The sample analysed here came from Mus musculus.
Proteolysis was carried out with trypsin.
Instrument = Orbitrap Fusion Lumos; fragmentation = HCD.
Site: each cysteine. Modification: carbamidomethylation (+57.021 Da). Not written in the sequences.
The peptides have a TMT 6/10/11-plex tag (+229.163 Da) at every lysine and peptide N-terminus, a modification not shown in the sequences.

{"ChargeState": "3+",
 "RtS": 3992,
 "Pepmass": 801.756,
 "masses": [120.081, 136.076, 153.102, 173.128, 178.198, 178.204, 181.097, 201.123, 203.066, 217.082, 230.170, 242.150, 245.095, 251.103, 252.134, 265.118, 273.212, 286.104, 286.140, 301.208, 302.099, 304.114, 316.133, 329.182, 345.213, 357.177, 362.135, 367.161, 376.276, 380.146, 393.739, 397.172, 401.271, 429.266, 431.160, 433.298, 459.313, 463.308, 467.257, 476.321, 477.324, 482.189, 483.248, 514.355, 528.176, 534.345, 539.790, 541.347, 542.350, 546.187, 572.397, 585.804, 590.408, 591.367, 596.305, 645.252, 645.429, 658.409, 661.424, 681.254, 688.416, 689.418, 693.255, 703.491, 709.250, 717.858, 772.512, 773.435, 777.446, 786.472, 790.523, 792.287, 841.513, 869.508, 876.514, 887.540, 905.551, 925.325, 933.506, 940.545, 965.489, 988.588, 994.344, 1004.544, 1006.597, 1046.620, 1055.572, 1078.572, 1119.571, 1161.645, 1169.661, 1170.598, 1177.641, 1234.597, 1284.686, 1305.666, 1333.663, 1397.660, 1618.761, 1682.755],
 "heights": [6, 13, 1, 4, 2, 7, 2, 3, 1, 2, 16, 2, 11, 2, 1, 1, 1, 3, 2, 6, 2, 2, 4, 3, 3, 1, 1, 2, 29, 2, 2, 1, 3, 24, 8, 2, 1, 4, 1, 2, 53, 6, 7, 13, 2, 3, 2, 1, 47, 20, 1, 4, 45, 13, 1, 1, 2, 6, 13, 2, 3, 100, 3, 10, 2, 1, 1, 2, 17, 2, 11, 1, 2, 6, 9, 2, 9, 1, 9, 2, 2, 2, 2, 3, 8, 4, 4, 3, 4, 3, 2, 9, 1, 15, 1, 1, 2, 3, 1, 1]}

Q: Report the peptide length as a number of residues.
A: Length: 17 residues.

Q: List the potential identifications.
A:
1) AQIFPM(+15.99)ADDYTDSLITK	99%

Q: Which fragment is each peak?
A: 689.418: b(4); 477.324: y(2); 542.350: b(3); 590.408: y(3); 376.276: y(1); 429.266: b(2); 546.187: internal-PM(+15.99)ADD; 230.170: intact tag; 1234.597: b(9); 661.424: a(4); 136.076: immonium Y; 514.355: a(3); 245.095: internal-PM(+15.99); 790.523: y(5); 703.491: y(4); 1170.598: b(9)-CH4SO; 905.551: y(6); 933.506: b(6); 431.160: internal-PM(+15.99)AD; 1006.597: y(7); 120.081: immonium F; 869.508: b(6)-CH4SO; 301.208: b(1); 173.128: internal-SL-CO; 1119.571: b(8); 1055.572: b(8)-CH4SO; 316.133: internal-PM(+15.99)A; 1004.544: b(7); 1397.660: b(10); 401.271: a(2); 201.123: internal-SL; 286.104: internal-TDS-H2O; 304.114: internal-TDS; 1169.661: y(8); 786.472: b(5); 1333.663: b(10)-CH4SO; 940.545: b(7)-CH4SO; 709.250: internal-PM(+15.99)ADDY; 887.540: y(6)-H2O; 380.146: internal-DYT; 242.150: internal-QI; 988.588: y(7)-H2O; 217.082: internal-TD; 302.099: internal-ADD; 265.118: internal-YT; 203.066: internal-DS; 772.512: y(5)-H2O; 572.397: y(3)-H2O; 1284.686: y(9); 362.135: internal-DYT-H2O; 459.313: y(2)-H2O; 273.212: a(1); 1682.755: b(13)-H2O

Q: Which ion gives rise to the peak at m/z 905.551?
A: What appears at m/z 905.551 is y(6), namely the last 6 residues (DSLITK), charge 1+.

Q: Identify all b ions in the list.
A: b1, b2, b3, b4, b5, b6, b7, b8, b9 and b10.